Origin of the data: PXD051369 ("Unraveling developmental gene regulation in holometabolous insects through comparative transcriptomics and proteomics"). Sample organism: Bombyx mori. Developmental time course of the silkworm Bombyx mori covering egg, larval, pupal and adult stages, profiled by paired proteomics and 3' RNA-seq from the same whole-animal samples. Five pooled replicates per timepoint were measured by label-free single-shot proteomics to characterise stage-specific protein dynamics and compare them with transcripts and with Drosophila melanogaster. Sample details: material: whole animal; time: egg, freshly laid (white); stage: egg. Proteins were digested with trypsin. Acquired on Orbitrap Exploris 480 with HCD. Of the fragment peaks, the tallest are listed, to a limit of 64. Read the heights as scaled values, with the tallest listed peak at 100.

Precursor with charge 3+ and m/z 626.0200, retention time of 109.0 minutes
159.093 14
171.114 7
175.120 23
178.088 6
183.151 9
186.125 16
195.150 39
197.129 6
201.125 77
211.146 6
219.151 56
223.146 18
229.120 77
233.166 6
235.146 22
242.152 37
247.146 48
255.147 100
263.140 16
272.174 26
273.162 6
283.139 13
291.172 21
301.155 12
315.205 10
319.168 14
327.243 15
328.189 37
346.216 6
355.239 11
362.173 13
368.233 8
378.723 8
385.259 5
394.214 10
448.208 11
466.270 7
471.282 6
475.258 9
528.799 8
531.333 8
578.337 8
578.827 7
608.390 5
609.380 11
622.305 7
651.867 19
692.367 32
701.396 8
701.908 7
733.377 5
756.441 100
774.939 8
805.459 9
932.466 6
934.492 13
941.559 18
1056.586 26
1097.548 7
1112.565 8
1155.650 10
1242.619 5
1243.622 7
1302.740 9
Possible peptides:
- DLVFVFVDGKPQGVLSR: 0.99
Modified residues: none | Calculated monoisotopic mass: 1875.0254 Da | Observed mass: 1875.038 Da | Residues the ladder does not order: D1-L2, G9-K10, P11-Q12, G13-S16
Fragment matches: y1 (175.12) | y5 (531.33) | y7 (756.44) | y7++ (378.72) | y9 (941.56) | y9++ (471.28) | y10 (1056.59) | y10++ (528.80) | y11 (1155.65) | y11++ (578.34) | y12 (1302.74) | y12++ (651.87) | y13++ (701.40) | y14++ (774.94) | b2 (229.12) | b3 (328.19) | b4 (475.26) | a2 (201.13) | internal-DGK (301.16) | internal-VFV (346.22) | internal-FVD (362.17) | internal-FVF (394.21)